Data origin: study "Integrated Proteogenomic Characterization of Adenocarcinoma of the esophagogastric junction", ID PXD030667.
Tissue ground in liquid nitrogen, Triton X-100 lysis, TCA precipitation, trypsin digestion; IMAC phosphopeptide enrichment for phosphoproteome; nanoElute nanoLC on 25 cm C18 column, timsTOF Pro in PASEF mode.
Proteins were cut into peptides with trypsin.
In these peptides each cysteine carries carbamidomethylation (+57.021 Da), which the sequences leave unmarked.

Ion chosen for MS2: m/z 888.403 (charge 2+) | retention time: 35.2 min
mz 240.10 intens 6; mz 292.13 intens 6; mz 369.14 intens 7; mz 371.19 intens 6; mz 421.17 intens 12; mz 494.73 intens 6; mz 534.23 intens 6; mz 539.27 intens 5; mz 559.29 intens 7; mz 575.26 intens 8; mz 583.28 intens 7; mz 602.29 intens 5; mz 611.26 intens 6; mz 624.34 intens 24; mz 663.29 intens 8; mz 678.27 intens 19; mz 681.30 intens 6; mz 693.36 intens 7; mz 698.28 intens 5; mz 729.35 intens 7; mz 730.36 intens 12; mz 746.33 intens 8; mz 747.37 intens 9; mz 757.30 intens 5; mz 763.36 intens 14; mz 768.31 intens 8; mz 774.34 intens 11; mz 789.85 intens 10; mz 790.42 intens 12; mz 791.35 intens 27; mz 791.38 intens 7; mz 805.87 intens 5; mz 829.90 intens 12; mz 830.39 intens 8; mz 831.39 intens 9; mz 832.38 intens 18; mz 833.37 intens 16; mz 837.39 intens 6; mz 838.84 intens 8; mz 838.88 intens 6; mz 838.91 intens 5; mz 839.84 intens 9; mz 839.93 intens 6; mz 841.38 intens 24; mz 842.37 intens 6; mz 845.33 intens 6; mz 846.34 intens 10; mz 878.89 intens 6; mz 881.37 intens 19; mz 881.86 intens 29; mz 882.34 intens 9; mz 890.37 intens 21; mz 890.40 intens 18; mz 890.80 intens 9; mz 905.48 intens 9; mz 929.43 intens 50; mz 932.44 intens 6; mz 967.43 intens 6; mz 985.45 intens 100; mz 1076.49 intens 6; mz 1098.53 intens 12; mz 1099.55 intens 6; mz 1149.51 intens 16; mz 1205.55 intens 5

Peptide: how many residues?
Length: 15 residues.

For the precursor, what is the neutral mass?
Multiplying (m/z − 1.00728) by 2 gives a neutral mass of 1774.791 Da.

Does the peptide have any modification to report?
Yes. Present: phosphorylation on S9.

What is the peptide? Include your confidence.
YQEQELPPS[+79.9663]PPSAPR - secure

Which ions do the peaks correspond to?
624.34 → y_6
1098.53 → y_10
292.13 → b_2
421.17 → b_3
678.27 → b_5
791.35 → b_6
985.45 → b_8
693.36 → y_7-H3PO4
790.42 → y_8-H3PO4
967.43 → y_9-H2O
774.34 → b_6-NH3
371.19 → int(QEL)